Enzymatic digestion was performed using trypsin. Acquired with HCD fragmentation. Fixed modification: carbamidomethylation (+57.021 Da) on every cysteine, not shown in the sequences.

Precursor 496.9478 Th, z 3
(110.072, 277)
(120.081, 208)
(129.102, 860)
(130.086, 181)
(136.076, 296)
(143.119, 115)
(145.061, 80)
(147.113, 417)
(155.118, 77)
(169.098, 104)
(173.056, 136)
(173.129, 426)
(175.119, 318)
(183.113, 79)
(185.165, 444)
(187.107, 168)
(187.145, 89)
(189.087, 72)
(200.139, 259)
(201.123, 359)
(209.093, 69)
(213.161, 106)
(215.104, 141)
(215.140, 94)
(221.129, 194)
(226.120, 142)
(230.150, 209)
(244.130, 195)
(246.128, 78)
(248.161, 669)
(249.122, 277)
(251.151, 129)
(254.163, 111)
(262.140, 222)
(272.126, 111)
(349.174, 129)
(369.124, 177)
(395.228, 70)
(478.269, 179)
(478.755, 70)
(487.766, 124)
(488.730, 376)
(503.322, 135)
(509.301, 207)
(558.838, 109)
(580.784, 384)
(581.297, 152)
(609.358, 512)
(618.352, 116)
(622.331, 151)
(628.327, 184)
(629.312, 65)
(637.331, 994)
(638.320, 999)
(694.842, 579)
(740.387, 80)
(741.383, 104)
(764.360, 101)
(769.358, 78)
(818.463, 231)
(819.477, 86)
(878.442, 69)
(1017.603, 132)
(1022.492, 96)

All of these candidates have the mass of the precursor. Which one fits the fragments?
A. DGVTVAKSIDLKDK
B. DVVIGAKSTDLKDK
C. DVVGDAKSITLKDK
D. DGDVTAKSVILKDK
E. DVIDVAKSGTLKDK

A. The b and y ions that match come to 11 for A, 5 for B, 4 for C, 4 for D and 4 for E.

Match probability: 99%
Interpreted peaks:
y1-18	129.102
y1-17	130.086
a2	145.061
y1	147.113
b2	173.056
y3-17(2+)	187.107
a3	244.130
y2	262.140
b3	272.126
y4	503.322
y9(2+)	509.301
y10(2+)	558.838
y11(2+)	609.358
y5	618.352
b8-18	740.387
b8-17	741.383
y7	818.463
y9	1017.603